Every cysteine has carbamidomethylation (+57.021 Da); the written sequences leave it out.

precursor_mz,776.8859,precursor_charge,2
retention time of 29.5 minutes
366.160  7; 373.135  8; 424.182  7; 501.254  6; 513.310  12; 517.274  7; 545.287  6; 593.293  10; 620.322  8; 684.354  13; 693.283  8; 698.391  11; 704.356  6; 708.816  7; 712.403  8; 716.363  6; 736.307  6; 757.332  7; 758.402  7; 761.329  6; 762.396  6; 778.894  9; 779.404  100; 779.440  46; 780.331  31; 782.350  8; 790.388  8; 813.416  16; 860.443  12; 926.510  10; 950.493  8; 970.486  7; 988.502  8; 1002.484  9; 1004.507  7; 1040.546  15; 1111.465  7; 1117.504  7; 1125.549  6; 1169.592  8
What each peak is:
y4	513.310
y6	698.391
y7	813.416
y8	926.510
y9	1040.546
y10	1169.592
y12^2	684.354
Plausible peptides: {"ANPTENLDANPQIR": "99%"}
PTMs: none | Molecular formula: C64H105N21O24 | Calculated monoisotopic mass: 1551.7641 Da | Precursor error: -4.4 ppm | Intensity explained: 18% | Measured neutral mass: 1551.757 Da | Residues whose order the peaks leave open: A1-N2, P3-T4, A9-N10, P11-R14

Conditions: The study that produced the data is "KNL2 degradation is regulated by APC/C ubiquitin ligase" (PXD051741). Organism: Arabidopsis thaliana. Sample details: extract: IgG bead affinity purification, in-gel tryptic digest. Digestion: trypsin. These spectra were measured on maXis.